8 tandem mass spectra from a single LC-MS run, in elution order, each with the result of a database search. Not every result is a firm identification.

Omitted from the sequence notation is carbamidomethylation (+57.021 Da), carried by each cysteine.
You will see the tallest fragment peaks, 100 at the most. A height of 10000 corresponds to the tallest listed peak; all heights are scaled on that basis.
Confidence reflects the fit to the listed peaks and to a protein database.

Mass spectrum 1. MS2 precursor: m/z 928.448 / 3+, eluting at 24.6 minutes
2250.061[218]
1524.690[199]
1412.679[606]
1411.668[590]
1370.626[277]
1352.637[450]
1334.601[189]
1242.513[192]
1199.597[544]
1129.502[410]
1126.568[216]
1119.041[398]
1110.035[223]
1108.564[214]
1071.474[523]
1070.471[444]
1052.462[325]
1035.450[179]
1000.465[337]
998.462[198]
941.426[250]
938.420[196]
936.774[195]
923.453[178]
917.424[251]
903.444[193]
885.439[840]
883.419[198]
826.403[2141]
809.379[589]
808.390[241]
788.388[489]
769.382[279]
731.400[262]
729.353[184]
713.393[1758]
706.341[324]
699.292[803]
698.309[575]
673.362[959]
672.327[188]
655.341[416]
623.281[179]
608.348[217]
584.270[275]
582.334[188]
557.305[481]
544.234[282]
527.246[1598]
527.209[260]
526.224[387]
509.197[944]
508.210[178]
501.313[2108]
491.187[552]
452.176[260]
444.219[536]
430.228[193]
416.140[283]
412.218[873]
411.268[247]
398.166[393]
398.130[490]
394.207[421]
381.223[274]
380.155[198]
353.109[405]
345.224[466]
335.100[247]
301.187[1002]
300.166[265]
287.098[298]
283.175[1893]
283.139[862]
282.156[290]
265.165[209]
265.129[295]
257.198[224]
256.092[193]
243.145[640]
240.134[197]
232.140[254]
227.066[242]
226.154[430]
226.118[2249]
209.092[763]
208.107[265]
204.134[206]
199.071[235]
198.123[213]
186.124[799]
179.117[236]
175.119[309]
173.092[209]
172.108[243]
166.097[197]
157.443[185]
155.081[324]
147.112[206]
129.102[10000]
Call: PQLQREKEQCGGSVEWTQHSEIR as its M+1 isotope, probability 35%; else other, probability 65%
Observed mass: 2782.322 Da (M+1 peak)
Ion assignments:
y1	175.119
a2	198.123
b2-H2O	208.107
b2-NH3	209.092
b2	226.118
b12++	706.341
b17-H2O++	998.462
y18-H2O++	1071.474
b12	1411.668
b12 isotope	1412.679

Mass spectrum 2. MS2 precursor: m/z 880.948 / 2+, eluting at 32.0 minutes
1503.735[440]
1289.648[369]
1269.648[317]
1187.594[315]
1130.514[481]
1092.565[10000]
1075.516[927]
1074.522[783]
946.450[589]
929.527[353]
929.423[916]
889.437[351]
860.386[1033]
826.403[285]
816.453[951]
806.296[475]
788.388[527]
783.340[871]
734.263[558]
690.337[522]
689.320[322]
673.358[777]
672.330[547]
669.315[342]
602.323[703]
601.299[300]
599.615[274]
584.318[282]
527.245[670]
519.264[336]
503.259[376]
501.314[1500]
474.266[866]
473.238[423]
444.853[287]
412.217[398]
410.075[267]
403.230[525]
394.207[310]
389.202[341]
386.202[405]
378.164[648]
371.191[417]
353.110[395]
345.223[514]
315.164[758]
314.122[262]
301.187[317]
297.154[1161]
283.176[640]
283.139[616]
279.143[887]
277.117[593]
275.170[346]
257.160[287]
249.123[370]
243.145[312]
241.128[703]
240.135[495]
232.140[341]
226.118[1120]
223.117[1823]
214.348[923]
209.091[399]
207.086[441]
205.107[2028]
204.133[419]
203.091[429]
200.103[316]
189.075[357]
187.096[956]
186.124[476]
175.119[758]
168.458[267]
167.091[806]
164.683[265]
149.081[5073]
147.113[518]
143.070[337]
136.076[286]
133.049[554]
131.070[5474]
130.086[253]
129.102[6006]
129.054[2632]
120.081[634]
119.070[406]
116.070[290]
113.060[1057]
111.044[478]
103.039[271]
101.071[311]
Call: KQSQTLQASVADAEQR as its M+1 isotope, probability 85%; else other, probability 15%
Observed mass: 1759.881 Da (M+1 peak)
Residues whose order the peaks leave open: K1-Q2, S3-T5, A8-S9, A11-D12, A13-Q15
Ion assignments:
immonium Q	101.071
y1	175.119
b2-NH3	240.135
b2	257.160
y4	503.259
y6	689.320
y7	788.388
y9-NH3	929.423
y9	946.450
y10	1074.522
y11	1187.594
y14	1503.735

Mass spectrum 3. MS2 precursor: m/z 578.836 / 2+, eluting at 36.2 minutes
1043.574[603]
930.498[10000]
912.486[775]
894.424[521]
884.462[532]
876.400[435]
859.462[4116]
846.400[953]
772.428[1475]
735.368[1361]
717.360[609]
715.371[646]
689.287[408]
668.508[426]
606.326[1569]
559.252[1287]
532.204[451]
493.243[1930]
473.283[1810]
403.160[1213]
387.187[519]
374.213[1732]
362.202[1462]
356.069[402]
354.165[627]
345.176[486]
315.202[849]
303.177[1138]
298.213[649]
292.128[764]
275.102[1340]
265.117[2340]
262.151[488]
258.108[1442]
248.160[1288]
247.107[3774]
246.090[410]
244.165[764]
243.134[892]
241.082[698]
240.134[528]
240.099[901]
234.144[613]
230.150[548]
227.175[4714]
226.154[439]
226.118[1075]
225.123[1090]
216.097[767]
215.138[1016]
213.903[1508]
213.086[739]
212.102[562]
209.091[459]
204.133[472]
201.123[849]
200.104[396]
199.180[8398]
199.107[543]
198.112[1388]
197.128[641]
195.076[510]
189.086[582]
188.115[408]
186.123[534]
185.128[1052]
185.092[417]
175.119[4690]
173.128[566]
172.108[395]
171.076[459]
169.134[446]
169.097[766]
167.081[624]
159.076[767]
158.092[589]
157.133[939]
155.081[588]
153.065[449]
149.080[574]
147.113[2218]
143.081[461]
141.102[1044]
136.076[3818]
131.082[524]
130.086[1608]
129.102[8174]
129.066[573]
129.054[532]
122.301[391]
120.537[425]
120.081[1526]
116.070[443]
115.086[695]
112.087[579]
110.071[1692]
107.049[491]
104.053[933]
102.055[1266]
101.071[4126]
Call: LLASGK(glut)VAQR, probability 90%
Observed mass: 1155.657 Da
Residues whose order the peaks leave open: G5-K6
Ion assignments:
immonium Q	101.071
immonium R-NH3	112.087
y1-NH3	158.092
y1	175.119
a2	199.180
int. ASG	216.097
b2	227.175
b3	298.213
y2	303.177
y3	374.213
int. SGK(glut)	387.187
y4	473.283
y6	772.428
y7	859.462
y8-H2O	912.486
y8	930.498
y9	1043.574

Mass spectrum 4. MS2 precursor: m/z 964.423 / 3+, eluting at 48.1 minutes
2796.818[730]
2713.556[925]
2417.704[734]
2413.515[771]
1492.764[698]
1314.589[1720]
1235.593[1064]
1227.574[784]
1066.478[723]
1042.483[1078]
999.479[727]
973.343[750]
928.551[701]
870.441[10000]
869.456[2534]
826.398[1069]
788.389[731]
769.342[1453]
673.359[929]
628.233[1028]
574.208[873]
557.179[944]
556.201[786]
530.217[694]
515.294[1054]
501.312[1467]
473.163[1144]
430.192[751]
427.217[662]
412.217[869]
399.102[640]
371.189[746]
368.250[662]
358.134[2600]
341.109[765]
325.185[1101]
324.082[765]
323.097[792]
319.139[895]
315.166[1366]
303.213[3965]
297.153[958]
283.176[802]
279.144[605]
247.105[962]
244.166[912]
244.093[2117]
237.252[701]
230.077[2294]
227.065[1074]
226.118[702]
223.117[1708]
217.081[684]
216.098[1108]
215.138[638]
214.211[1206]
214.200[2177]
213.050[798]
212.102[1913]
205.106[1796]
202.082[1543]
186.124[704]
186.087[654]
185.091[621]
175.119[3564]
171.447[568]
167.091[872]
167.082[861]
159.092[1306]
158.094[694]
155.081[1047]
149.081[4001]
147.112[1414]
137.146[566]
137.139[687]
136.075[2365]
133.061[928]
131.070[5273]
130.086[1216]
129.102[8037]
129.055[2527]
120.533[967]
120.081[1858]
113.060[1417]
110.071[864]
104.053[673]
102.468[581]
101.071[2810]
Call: NDQDTWDYTNPNLSGQGDPGSNPN(deam)KR, probability 98%
Observed mass: 2890.247 Da
Residues whose order the peaks leave open: N1-D2, D7-L13, G15-Q16, G17-D18, P19-S21, P23-N24
Ion assignments:
immonium Q	101.071
immonium Y	136.075
y1-NH3	158.094
immonium W	159.092
y1	175.119
a2	202.082
b2-NH3	213.050
b2	230.077
y2	303.213
y5++	315.166
int. PNL	325.185
b3-NH3	341.109
b3	358.134
int. PNLS	412.217
y8-NH3++	427.217
b4	473.163
y4	515.294
b5-H2O	556.201
b5-NH3	557.179
b5	574.208
y8	870.441
y10	1042.483
y20++	1066.478
y12	1227.574
y13	1314.589

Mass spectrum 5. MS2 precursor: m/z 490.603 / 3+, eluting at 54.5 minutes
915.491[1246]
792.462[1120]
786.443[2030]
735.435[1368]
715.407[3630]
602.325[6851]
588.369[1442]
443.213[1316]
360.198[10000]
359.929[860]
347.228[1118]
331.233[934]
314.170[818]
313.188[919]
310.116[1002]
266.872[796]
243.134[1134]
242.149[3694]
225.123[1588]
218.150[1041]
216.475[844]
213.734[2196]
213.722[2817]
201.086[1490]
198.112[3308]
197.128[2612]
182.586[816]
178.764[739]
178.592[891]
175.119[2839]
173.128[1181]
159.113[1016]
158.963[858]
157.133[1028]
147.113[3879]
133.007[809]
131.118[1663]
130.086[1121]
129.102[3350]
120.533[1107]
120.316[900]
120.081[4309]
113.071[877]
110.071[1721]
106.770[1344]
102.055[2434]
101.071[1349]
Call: LQAEIEALK(glut)GQR, probability 90%
Observed mass: 1468.787 Da
Residues whose order the peaks leave open: L1-Q2, E4-I5, G10-Q11
Ion assignments:
immonium Q	101.071
immonium E	102.055
y1	175.119
b2-NH3	225.123
b2	242.149
b3	313.188
int. AEI	314.170
y3	360.198
int. AEIE	443.213
y4	602.325
y5	715.407
y6	786.443
y7	915.491

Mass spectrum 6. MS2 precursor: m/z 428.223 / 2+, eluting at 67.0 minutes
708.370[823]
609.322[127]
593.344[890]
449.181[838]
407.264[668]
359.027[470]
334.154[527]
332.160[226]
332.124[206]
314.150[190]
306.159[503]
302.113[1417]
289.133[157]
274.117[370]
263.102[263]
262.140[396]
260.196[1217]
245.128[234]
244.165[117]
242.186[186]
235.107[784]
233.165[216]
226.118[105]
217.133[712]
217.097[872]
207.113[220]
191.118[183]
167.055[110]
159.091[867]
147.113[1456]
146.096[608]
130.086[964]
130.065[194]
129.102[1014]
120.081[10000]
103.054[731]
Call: MLM(ox)GFLK, probability 60%; else other, probability 40%
Observed mass: 854.431 Da
Ion assignments:
immonium F	120.081
y1-H2O	129.102
y1-NH3	130.086
y1	147.113
a2	217.133
y2-H2O	242.186
b2	245.128
y2	260.196
y5++	306.159
y3	407.264
b4	449.181

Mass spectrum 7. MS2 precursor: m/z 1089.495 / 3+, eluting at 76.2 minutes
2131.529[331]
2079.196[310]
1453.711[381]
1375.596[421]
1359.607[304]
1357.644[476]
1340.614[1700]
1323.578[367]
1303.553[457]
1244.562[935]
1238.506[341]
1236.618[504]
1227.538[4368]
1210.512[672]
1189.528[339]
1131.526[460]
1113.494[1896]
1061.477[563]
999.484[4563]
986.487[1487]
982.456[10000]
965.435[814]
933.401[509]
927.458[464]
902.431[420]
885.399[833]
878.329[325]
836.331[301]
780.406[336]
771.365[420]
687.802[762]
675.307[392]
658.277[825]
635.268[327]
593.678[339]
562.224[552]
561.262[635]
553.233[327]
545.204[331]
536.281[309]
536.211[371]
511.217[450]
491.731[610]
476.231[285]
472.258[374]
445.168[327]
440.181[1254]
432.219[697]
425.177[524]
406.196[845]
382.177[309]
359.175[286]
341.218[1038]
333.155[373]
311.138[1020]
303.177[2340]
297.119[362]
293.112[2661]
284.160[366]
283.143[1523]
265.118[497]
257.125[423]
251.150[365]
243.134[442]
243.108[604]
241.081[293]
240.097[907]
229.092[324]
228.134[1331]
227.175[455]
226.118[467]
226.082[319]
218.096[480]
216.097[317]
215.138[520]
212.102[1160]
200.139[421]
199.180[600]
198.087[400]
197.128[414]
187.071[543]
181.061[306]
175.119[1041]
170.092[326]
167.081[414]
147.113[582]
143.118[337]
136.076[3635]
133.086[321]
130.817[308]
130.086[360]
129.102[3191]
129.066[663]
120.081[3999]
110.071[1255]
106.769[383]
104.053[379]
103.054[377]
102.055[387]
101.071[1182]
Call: no peptide assigned
Observed mass: 3265.463 Da

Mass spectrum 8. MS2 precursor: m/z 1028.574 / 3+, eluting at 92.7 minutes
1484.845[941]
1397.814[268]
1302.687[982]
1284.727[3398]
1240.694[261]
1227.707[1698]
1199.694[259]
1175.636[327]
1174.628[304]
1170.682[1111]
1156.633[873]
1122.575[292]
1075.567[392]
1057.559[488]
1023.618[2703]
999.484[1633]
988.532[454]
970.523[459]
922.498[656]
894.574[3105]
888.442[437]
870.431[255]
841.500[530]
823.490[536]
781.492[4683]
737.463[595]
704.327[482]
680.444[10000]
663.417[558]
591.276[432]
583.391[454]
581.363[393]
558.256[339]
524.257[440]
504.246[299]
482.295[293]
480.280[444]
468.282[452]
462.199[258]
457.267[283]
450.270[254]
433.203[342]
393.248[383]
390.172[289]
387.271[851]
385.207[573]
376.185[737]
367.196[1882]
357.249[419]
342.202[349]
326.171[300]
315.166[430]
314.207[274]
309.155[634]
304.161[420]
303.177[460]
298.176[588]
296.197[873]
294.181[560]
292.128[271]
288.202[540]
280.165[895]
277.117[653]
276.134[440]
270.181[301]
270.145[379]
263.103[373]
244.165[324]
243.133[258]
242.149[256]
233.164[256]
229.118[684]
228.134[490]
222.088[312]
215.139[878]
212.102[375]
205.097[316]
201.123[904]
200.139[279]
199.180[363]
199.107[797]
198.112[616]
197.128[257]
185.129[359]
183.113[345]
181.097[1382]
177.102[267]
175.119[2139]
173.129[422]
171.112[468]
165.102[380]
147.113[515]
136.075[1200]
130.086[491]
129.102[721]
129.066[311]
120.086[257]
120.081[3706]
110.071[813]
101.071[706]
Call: VTLATLK(glut)M(ox)SVQPTVSLGGFEITPPVVLR, probability 90%
Observed mass: 3082.700 Da
Residues whose order the peaks leave open: V1-T2, A4-K7, P12-V14, P24-V25
Ion assignments:
immonium Q	101.071
immonium F	120.081
int. LG	171.112
a2	173.129
y1	175.119
int. GF-CO	177.102
int. PT-H2O	181.097
b2-H2O	183.113
int. LA	185.129
int. PV	197.128
int. PT	199.107
int. VQ-CO	200.139
b2	201.123
int. GF	205.097
int. TL	215.139
int. VQ	228.134
int. EI	243.133
int. FE	277.117
int. PTV-H2O	280.165
y2	288.202
int. PPV	294.181
b3-H2O	296.197
int. PTV	298.176
b3	314.207
int. SVQ	315.166
int. PTVS	385.207
y3	387.271
int. PPVV	393.248
int. TLK(glut)	457.267
int. M(ox)SVQ	462.199
b5-H2O	468.282
b6-H2O	581.363
y5	583.391
y6-NH3	663.417
y6	680.444
y7	781.492
b7-H2O	823.490
b7	841.500
y8	894.574
b8-H2O	970.523
b8	988.532
y9	1023.618
b9-H2O	1057.559
b9	1075.567
b10-H2O	1156.633
y10	1170.682
b10	1174.628
b10 isotope	1175.636
y11	1227.707
y12	1284.727
b11	1302.687
y13	1397.814
y14	1484.845

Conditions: organism=Mus musculus. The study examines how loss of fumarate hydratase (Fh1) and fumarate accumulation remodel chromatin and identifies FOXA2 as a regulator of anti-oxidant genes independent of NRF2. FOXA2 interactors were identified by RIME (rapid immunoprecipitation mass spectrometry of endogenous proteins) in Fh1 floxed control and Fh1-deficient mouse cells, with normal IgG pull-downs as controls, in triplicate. Sample details: strain: Fh1-/- clone 1 cell line; material: cells; genotype: Fh1 knockout; time: 48 hours culture; extract: RIME immunoprecipitation, on-bead tryptic digest. The peptides result from digestion with trypsin. Spectra were acquired by HCD fragmentation; the instrument was Q Exactive HF.